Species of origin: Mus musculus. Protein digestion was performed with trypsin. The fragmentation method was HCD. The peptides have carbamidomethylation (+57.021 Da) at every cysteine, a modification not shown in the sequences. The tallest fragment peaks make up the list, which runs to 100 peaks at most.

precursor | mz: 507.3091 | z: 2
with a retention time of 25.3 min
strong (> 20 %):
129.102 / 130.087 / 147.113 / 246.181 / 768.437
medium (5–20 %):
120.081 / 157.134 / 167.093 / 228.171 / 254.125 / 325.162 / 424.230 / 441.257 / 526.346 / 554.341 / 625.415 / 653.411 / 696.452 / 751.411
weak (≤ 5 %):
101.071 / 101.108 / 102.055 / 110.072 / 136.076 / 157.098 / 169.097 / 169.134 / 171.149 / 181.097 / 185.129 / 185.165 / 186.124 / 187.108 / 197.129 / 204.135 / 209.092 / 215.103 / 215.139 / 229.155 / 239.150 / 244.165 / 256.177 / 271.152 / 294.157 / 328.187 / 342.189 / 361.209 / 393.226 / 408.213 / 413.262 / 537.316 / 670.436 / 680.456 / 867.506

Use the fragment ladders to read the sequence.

The precursor at m/z 507.3091 with charge 2+ has a neutral mass of 1012.604 Da.

From the C-terminus, the y series, with water plus one proton (19.018) as its origin:
y1 147.113: +128.095 = K
y2 246.181: +99.068 = V
y3 361.209: +115.028 = D
Difference between MH+ and the last y ion: 652.40 = an unresolved gap

b series, read from the N-terminus, starting from a proton (1.007):
b2 271.152: +270.145 = a gap that fits N + R (order open)
b3 342.189: +71.037 = A
b4 441.257: +99.068 = V
b5 554.341: +113.084 = L/I
b6 653.411: +99.070 = V
b7 768.437: +115.026 = D
b8 867.506: +99.069 = V
Last b ion to MH+ minus water: 128.09 = K

From these steps alone: [270.145 Da]AVLVDVK. Each L may be isoleucine.

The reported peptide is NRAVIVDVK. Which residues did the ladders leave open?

270.145: NR, 270.144 by calculation
Its calculated mass is 1012.603 Da, and the precursor gives 1012.604.

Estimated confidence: firm, 99%
Ions assigned: b7 at 768.437 | y1 at 147.113 | y1-18 at 129.102 | y2 at 246.181 | y1-17 at 130.087 | b5 at 554.341 | b4 at 441.257 | b2-17 at 254.125 | b4-17 at 424.230 | b3-17 at 325.162 | a6 at 625.415 | b6 at 653.411 | y2-18 at 228.171 | b7-17 at 751.411 | a5 at 526.346 | b8 at 867.506 | a4 at 413.262 | internal-VD at 215.103 | b2 at 271.152 | internal-VD-28 at 187.108 | y2-17 at 229.155 | b3 at 342.189 | y3 at 361.209 | b5-17 at 537.316 | internal-IVD at 328.187 | K immonium at 101.108